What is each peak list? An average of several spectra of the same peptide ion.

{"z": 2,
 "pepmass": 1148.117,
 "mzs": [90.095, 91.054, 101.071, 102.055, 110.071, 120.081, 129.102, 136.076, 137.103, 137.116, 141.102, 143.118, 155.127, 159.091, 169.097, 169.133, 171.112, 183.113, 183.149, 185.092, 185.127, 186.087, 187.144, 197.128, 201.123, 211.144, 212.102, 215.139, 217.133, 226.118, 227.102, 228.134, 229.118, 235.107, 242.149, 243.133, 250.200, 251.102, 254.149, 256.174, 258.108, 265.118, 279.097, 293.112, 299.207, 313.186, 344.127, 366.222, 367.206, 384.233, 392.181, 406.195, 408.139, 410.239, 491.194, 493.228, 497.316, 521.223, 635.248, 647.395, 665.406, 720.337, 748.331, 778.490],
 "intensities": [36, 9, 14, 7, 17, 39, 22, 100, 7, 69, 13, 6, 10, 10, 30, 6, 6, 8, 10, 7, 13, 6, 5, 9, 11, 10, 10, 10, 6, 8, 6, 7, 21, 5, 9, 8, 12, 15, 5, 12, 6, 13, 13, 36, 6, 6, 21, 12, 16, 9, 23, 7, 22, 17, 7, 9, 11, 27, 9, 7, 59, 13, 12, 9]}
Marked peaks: y1 (155.127), y2 (256.174), y3 (384.233), y4 (497.316), y6 (665.406), y7 (778.490), b2 (229.118), b3 (392.181), b4 (521.223), y1-H2O (137.116), y3-H2O (366.222), y3-NH3 (367.206), y6-H2O (647.395), a2 (201.123), a4 (493.228), internal ALQ (313.186), internal PMD (344.127), internal YEL (406.195), internal DYE (408.139), internal PALQ (410.239), internal PMDF (491.194), internal PMDFSG (635.248), imm(Q) (101.071), imm(E) (102.055), imm(F) (120.081), imm(Y) (136.076)
Potential peptides: {"LDYELK[Label:13C(6)15N(2)]PMDFSGIIPALQTK[Label:13C(6)15N(2)]": 0.90}
Elemental formula: C93[13C]12H167N19[15N]4O31S
Explained intensity: 56%
Backbone bonds with an ion: 9 of 19
Protein: Glutamine-binding periplasmic protein (glnH, P0AEQ3)
Location: 63-82
Organism: Escherichia coli

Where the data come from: Derived from Escherichia coli. Precursors were fragmented using HCD.